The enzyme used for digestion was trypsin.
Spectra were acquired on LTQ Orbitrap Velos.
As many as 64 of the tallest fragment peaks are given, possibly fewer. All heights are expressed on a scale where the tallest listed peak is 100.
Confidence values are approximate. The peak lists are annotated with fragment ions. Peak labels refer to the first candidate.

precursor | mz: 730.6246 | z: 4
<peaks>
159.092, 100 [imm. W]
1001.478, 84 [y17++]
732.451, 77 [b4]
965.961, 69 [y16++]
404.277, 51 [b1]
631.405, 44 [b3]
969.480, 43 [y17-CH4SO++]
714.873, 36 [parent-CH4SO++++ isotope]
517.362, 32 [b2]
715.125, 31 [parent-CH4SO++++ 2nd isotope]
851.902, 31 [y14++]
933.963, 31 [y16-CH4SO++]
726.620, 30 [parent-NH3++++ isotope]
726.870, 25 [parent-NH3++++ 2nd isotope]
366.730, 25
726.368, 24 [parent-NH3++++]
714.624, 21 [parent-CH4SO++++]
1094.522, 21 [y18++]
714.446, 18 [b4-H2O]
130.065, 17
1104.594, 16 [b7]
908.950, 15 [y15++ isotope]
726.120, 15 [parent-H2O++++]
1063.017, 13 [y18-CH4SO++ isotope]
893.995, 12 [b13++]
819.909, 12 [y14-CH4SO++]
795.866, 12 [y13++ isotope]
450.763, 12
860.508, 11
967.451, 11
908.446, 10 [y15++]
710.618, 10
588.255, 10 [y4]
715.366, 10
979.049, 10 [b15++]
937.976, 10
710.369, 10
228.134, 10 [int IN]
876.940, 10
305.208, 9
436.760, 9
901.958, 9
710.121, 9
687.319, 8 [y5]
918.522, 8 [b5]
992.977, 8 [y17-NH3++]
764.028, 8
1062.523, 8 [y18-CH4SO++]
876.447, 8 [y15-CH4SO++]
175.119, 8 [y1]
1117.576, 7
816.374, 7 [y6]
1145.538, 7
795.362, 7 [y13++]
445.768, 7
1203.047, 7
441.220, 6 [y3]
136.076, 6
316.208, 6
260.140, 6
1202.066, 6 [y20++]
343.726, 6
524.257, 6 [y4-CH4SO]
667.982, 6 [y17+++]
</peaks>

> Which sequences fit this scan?
(itraq8)-VINTWADIINRADLGM(ox)EVM(ox)HER (0.99)

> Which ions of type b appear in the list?
b1, b2, b3, b4, b5, b7, b13 and b15.